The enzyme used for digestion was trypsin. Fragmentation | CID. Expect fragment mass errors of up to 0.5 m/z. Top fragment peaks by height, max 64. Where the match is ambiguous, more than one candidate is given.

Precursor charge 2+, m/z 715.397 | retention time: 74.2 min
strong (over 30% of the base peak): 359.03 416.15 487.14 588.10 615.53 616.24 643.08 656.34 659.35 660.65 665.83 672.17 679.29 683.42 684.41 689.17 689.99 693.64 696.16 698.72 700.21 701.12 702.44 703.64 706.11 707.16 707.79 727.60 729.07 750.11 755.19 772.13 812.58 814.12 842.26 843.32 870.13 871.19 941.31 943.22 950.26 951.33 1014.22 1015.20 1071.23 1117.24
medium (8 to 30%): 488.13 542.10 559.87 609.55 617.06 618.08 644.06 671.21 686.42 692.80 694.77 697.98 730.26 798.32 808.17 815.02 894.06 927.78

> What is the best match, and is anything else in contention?
TNMAAVLLEAGLAR [99%]

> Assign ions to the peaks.
359.03	y3+ +LAR
416.15	y4+ +G
487.14	y5+ +A
616.24	y6+ +E
729.07	y7+ +L
842.26	y8+ +L
941.31	y9+ +V
542.10	y11++ +AA
588.10	b6+
701.12	b7+ +L
814.12	b8+ +L
943.22	b9+ +E
1014.22	b10+ +A
1071.23	b11+ +G
706.11	precursor-H2O++
488.13	y5+ iso1
617.06	y6+ iso1
730.26	y7+ iso1
1015.20	b10+ iso1

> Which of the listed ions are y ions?
y3, y4, y5, y6, y7, y8, y9 and y11.

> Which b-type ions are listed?
b6, b7, b8, b9, b10 and b11.